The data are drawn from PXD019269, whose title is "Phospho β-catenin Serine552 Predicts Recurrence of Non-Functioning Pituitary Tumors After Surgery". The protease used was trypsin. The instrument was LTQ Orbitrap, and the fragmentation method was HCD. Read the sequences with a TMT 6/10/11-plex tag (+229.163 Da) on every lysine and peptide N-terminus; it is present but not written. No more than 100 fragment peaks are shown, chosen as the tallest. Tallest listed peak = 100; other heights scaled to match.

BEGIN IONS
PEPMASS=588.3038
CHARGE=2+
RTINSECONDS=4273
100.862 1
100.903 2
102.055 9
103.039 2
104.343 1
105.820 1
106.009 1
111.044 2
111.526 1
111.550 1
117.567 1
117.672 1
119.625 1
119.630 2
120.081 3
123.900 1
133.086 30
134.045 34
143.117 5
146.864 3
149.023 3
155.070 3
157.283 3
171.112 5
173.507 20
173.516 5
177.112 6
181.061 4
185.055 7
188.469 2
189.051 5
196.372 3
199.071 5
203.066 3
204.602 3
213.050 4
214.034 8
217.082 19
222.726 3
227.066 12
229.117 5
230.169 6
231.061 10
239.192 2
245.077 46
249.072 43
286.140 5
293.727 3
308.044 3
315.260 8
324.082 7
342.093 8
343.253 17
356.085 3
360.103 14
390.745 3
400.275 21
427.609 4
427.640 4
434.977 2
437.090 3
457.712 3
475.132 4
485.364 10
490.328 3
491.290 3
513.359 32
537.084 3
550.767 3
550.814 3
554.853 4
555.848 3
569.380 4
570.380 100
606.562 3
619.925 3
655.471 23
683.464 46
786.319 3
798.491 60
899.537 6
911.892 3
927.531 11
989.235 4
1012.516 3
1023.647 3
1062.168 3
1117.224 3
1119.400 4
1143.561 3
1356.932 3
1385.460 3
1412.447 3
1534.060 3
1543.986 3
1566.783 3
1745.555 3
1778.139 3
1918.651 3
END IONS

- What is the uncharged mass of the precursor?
  Neutral mass: 1174.593 Da; formula: (m/z − 1.00728) × 2.

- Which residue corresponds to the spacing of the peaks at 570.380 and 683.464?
  The residue mass of leucine or isoleucine (L/I) is 113.084, which matches the gap of 113.084.

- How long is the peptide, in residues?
  Number of residues: 9.

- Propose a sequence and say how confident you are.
  LGLGIDEDD (confidence 0.99)

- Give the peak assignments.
  570.380 (b4+) | 798.491 (b6+) | 683.464 (b5+) | 245.077 (internal DE) | 249.072 (y2+) | 134.045 (y1+) | 513.359 (b3+) | 655.471 (a5+) | 400.275 (b2+) | 217.082 (internal DE-CO) | 343.253 (b1+) | 360.103 (y3-H2O+) | 227.066 (internal DE-H2O) | 927.531 (b7+) | 231.061 (y2-H2O+) | 485.364 (a3+) | 102.055 (imm(E)) | 315.260 (a1+) | 230.169 (tag ion) | 899.537 (a7+) | 143.117 (internal GL-CO) | 171.112 (internal GL) | 286.140 (internal GID) | 229.117 (internal ID) | 475.132 (y4-H2O+)

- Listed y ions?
  y1 and y2.

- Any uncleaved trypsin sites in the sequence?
  No site was missed.